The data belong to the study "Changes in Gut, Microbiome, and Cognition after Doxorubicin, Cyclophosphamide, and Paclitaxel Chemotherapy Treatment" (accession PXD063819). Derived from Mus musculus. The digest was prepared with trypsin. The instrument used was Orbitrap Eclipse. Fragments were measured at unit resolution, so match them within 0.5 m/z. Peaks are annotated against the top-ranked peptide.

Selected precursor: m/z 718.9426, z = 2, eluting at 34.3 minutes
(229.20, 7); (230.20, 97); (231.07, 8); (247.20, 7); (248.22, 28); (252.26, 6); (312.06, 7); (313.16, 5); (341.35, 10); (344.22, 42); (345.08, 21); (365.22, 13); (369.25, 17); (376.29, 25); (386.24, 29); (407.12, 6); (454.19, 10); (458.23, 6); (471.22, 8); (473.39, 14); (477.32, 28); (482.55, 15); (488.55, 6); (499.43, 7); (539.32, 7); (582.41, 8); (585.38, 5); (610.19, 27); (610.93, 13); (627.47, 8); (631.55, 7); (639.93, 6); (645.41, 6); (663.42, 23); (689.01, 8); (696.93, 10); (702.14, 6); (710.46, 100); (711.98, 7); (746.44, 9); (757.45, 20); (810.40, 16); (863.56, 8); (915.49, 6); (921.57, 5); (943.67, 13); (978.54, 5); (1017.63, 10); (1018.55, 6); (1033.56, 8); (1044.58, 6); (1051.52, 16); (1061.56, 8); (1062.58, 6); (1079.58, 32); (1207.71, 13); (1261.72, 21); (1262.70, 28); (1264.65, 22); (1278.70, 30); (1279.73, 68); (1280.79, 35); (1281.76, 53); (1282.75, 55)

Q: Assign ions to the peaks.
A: 376.29 -> y_1, 386.24 -> b_1, 477.32 -> y_2, 499.43 -> b_2, 627.47 -> b_3, 645.41 -> y_3-H2O, 663.42 -> y_3, 746.44 -> a_4, 757.45 -> b_4-NH3, 810.40 -> y_4, 921.57 -> y_5-NH3, 1044.58 -> b_6-NH3, 1051.52 -> y_6, 1061.56 -> b_6, 1062.58 -> b_6 isotope

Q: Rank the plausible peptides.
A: (+229.16)-RLQFWTK(+229.16)
Confidence in the match: 0.99

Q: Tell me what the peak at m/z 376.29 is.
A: Assignment for m/z 376.29: y_1, i.e. the last residue (K), charge 1+.